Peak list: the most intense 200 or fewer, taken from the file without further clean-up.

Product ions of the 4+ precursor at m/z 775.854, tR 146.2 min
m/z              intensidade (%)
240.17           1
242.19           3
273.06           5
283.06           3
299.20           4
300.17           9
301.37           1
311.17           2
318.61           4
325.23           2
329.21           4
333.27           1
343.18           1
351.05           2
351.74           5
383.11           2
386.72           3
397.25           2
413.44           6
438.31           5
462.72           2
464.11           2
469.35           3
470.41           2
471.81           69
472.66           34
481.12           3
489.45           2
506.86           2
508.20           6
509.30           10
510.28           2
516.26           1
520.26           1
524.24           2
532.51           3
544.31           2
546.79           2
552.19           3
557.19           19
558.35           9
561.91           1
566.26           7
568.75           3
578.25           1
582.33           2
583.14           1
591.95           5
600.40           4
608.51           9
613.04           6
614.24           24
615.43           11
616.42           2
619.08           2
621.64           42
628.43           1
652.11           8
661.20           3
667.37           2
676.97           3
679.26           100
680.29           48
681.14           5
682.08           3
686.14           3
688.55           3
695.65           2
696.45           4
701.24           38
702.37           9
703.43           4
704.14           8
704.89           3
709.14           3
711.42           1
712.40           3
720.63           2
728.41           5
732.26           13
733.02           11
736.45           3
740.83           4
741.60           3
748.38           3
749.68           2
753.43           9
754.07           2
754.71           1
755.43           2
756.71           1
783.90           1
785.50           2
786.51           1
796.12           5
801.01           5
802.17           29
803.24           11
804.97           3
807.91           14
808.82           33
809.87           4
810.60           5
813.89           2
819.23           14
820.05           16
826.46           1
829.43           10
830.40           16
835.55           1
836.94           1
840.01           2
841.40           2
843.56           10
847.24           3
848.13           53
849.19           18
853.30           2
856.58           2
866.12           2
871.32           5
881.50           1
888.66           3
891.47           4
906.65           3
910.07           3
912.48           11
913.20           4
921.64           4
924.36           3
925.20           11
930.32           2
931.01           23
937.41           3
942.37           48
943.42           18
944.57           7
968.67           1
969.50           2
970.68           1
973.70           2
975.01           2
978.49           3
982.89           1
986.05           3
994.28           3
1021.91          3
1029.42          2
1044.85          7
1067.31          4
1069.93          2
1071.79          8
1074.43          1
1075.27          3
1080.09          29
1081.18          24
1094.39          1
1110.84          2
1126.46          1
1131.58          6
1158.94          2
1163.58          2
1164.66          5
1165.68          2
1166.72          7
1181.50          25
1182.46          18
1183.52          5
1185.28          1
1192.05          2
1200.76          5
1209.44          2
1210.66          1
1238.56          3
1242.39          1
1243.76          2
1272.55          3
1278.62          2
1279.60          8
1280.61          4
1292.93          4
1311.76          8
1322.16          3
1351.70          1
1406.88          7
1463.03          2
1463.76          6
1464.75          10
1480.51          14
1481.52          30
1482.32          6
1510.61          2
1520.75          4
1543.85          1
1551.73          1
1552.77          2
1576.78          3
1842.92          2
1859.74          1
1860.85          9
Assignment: GLP[Oxidation]GPP[Oxidation]GAP[Oxidation]GPQGFQGP[Oxidation]PGEP[Oxidation]GEP[Oxidation]GASGPMGPR, toss-up; alternatively GLPGP[Oxidation]P[Oxidation]GAP[Oxidation]GPQGFQGPP[Oxidation]GEP[Oxidation]GEP[Oxidation]GASGPMGPR, long shot
Too few site-determining ions to place the modification firmly.
Observed mass: 3099.387 Da
Explained peaks (best match): 329.21 is y3, 471.81 is y10^2, 557.19 is y5, 558.35 is y5 13C, 614.24 is y6, 615.43 is y6 13C, 621.64 is y13^2, 679.26 is b8, 680.29 is b8 13C, 701.24 is y7, 702.37 is y7 13C, 732.26 is b16^2, 819.23 is y17^2, 829.43 is y9, 848.13 is y18^2, 924.36 is y10-H2O, 942.37 is y10, 943.42 is y10 13C, 1080.09 is b23^2, 1131.58 is b13, 1272.55 is b28^2, 1278.62 is b14, 1576.78 is b17

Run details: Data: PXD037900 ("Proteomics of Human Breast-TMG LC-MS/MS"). The study characterises the proteome of decellularized normal human breast tissue extracellular matrix and the tissue matrix gel hydrogel derived from it, to check that the hydrogel preserves native matrix proteins, especially collagens. Breast tissue from two mastectomy patients was decellularized, freeze-dried and analysed by LC-MS/MS. These runs cover the decellularized matrix samples. Triton X-100 decellularization, freeze-drying; urea/ProteaseMAX solubilization, DTT/chloroacetamide, trypsin/LysC digestion, C18 SPE cleanup; nanoLC (PepMap C18) on LTQ-Orbitrap Elite, data-dependent MS/MS. Recorded for this sample: organism: Homo sapiens; material: decellularized breast tissue extracellular matrix; method: nanoLC-MS/MS, LTQ-Orbitrap Elite. Digest: trypsin. Fragmented by CID. Expect fragment mass errors of up to 0.5 m/z.